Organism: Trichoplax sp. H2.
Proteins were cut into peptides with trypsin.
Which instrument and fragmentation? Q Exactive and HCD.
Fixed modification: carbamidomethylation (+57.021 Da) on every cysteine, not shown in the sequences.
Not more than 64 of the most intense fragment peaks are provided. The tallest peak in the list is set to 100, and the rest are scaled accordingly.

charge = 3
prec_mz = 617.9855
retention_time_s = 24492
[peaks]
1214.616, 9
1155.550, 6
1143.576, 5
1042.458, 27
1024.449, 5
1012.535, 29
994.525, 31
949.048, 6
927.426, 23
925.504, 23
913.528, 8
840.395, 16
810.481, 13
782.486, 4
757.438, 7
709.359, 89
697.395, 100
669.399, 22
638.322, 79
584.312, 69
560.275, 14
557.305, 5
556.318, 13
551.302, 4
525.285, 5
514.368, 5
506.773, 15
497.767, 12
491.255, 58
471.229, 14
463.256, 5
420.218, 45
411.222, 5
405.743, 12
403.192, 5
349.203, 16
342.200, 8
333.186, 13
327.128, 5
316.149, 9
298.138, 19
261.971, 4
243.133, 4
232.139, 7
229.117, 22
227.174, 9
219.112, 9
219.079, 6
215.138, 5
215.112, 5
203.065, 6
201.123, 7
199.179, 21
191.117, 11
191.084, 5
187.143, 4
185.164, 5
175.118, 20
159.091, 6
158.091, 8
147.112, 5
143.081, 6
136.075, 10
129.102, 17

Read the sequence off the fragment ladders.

Precursor: m/z 617.9855; charge: 3+; neutral mass: 1850.935 Da.

The y ions, taken from the C-terminus, build up from water plus a proton (19.018):
y1 175.118: +156.100 = R
y2 232.139: +57.021 = G
y3 333.186: +101.047 = T
y4 420.218: +87.032 = S
y5 491.255: +71.037 = A
y6 638.322: +147.067 = F
y7 709.359: +71.037 = A
y8 840.395: +131.036 = M
y9 927.426: +87.031 = S
y10 1042.458: +115.032 = D
y11 1155.550: +113.092 = L/I
The last y ion falls 696.39 short of MH+, which corresponds to an open gap

We read the b series from the N-terminus, starting from a proton (1.007):
b(n) 471.229: +470.222 = an open gap
b(n) 584.312: +113.083 = L/I
b(n) 697.395: +113.083 = L/I
b(n) 810.481: +113.086 = L/I
b(n) 925.504: +115.023 = D
b(n) 1012.535: +87.031 = S
b(n) 1143.576: +131.041 = M
b(n) 1214.616: +71.040 = A

So far the sequence reads <470.222>LLLDSMAFASTGR, with masses in place of the unread parts. L is written for L/I.

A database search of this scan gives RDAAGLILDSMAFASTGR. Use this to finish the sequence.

RDAAG weighs 470.224, for the gap of 470.222.
Whole peptide: calculated 1850.931 Da, measured 1850.935.

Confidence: confident, 99%
Identified fragments: {"175.118": "y1", "232.139": "y2", "333.186": "y3", "420.218": "y4", "491.255": "y5", "638.322": "y6", "709.359": "y7", "840.395": "y8", "927.426": "y9", "1042.458": "y10", "1155.550": "y11", "471.229": "b5", "584.312": "b6", "697.395": "b7", "349.203": "b7^2", "810.481": "b8", "405.743": "b8^2", "925.504": "b9", "463.256": "b9^2", "1012.535": "b10", "506.773": "b10^2", "1143.576": "b11", "1214.616": "b12", "158.091": "y1-NH3", "215.112": "y2-NH3", "403.192": "y4-NH3", "1024.449": "y10-H2O", "994.525": "b10-H2O", "497.767": "b10-H2O^2", "556.318": "a6", "669.399": "a7", "782.486": "a8", "143.081": "int. AA", "191.084": "int. SM-CO", "191.117": "int. AF-CO", "199.179": "int. LI-CO", "201.123": "int. LD-CO", "203.065": "int. DS", "219.079": "int. SM", "219.112": "int. AF", "227.174": "int. LI", "229.117": "int. LD", "298.138": "int. LDS-H2O", "316.149": "int. LDS", "342.200": "int. ILD"}